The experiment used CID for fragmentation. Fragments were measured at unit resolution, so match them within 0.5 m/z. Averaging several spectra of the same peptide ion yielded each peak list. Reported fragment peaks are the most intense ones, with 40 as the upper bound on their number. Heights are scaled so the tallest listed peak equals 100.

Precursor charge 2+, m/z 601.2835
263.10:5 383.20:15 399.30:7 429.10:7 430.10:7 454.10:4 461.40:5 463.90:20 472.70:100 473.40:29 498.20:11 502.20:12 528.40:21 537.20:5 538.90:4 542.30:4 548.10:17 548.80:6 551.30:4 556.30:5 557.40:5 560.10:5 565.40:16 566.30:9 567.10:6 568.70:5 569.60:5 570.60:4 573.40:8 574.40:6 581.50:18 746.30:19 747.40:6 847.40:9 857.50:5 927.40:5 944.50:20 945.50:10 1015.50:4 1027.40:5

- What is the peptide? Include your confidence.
  AGEPTFTDAHR, probability 99%

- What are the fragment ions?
  y3 at 383.20, y8-H2O(2+) at 463.90, y8(2+) at 472.70, y4 at 498.20, y9-H2O(2+) at 528.40, y9(2+) at 537.20, y6 at 746.30, y6 isotope at 747.40, y7 at 847.40, y8-NH3 at 927.40, y8 at 944.50, y8 isotope at 945.50, b10 at 1027.40

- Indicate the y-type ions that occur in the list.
  y3, y4, y6, y7, y8 and y9.

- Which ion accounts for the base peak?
  Ion: y8(2+). m/z: 472.70. Corresponds to the last 8 residues (PTFTDAHR), charge 2+.

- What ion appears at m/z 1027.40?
  The peak at m/z 1027.40 is the ion b10, which here means the first 10 residues (AGEPTFTDAH), charge 1+.